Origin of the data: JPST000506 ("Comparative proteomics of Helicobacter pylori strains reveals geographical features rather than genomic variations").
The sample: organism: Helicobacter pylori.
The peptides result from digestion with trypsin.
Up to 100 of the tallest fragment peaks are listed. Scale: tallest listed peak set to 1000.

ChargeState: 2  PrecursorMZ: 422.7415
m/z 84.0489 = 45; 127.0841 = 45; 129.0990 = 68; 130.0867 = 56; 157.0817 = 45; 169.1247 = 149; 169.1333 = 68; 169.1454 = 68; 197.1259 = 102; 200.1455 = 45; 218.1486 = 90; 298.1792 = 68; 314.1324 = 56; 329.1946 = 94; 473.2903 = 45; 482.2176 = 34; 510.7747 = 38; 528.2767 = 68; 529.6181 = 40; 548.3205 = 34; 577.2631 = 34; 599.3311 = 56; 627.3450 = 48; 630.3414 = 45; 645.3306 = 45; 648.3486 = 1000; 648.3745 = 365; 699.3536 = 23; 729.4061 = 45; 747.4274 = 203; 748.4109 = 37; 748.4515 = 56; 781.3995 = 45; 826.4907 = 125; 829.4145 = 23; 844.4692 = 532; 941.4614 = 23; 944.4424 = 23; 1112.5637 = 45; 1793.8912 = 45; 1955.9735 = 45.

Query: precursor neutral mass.
Taking the proton mass 1.00728 off the m/z and then multiplying by 2 gives 843.468 Da.

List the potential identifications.
PVTTEVAK
Estimated probability: 98%

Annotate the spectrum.
ion	m/z
y(1)-NH3+	130.0867
a(2)+	169.1333
b(2)+	197.1259
y(2)+	218.1486
b(3)+	298.1792
b(5)+	528.2767
b(6)+	627.3450
y(6)-H2O+	630.3414
y(6)+	648.3486
y(7)-H2O+	729.4061
y(7)+	747.4274